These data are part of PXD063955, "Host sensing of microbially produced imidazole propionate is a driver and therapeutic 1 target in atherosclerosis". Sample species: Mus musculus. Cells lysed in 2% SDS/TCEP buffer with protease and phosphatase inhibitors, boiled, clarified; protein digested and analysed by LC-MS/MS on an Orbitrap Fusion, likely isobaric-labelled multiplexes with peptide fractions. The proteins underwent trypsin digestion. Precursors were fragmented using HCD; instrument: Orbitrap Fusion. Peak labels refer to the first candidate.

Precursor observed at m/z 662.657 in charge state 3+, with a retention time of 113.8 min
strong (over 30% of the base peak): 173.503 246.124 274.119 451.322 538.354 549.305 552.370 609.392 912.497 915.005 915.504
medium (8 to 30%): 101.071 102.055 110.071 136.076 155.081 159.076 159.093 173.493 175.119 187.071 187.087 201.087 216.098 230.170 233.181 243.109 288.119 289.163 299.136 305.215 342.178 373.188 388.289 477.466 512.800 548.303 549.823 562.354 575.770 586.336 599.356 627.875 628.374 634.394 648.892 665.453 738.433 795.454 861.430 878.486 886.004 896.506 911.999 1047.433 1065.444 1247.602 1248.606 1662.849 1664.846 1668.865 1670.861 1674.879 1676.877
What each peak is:
  451.322 y(1)
  538.354 y(2)
  609.392 y(3)
  738.433 y(4)
  795.454 y(5)
  896.506 y(6)
  274.119 b(2)
  373.188 b(3)
  878.486 y(6)-H2O
  246.124 a(2)
  288.119 internal-TGE
  342.178 internal-VNQ
  101.071 immonium Q
  102.055 immonium E
  159.093 immonium W
  305.215 whole tag
Rank 1: SWVNQMESQTGEASK(tmtpro) [0.99]
PTMs: a TMTpro tag on K15
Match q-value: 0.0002
Taxon: Mus musculus
Observed mass: 1984.949 Da
Residues whose order the peaks leave open: S1-W2, N4-Q9